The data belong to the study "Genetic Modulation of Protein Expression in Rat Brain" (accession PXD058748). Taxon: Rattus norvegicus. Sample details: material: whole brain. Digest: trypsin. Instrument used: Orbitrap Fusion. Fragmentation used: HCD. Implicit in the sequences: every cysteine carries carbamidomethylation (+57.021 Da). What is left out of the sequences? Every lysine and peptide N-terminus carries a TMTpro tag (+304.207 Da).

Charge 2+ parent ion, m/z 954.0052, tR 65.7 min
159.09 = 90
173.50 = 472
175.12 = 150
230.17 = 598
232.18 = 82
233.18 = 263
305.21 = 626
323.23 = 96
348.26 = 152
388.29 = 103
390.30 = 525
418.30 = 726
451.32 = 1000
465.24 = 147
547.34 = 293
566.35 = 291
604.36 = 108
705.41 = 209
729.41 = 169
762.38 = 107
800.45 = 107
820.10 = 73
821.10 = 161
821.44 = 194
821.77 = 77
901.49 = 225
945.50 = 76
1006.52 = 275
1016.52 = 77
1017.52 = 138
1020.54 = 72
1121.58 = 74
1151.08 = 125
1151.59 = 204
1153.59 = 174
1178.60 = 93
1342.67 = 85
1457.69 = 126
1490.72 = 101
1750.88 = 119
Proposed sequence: IEGTWDTAYDK [0.99]
Monoisotopic mass: 1905.9969 Da
Precursor error: -0.6 ppm
Cleavages seen: 10 of 10
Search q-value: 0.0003
Stretches of unproven order: none
Peak identities:
| m/z | ion |
|---|---|
| 451.32 | y1 |
| 418.30 | b1 |
| 305.21 | intact tag |
| 390.30 | a1 |
| 547.34 | b2 |
| 566.35 | y2 |
| 1006.52 | b6 |
| 901.49 | y5 |
| 705.41 | b4 |
| 729.41 | y3 |
| 604.36 | b3 |
| 800.45 | y4 |
| 1178.60 | b8 |
| 159.09 | imm. W |
| 1016.52 | y6 |
| 945.50 | p-NH3++ |